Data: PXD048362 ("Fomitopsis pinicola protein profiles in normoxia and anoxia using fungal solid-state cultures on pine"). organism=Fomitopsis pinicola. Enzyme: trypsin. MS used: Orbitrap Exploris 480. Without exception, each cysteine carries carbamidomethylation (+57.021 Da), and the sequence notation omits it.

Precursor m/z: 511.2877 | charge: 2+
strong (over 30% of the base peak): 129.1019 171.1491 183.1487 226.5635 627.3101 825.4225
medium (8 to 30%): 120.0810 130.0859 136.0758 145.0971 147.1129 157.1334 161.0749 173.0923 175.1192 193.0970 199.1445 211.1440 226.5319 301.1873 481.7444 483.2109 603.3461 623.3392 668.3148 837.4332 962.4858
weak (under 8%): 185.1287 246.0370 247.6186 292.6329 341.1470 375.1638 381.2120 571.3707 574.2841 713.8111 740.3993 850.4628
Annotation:
  147.1129 y1 +K
  301.1873 y3 +GP
  627.3101 y6 +PND
  740.3993 y7 +I
  185.1287 b2 +AL
  129.1019 y1-H2O
  130.0859 y1-NH3
  157.1334 a2
ID: ALPIPNDGPK (almost certain, 99%)
Elemental formula: C46H76N12O14
Calculated monoisotopic mass: 1020.5604 Da
Cleavages seen: 5 of 9
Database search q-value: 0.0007
Observed mass: 1020.561 Da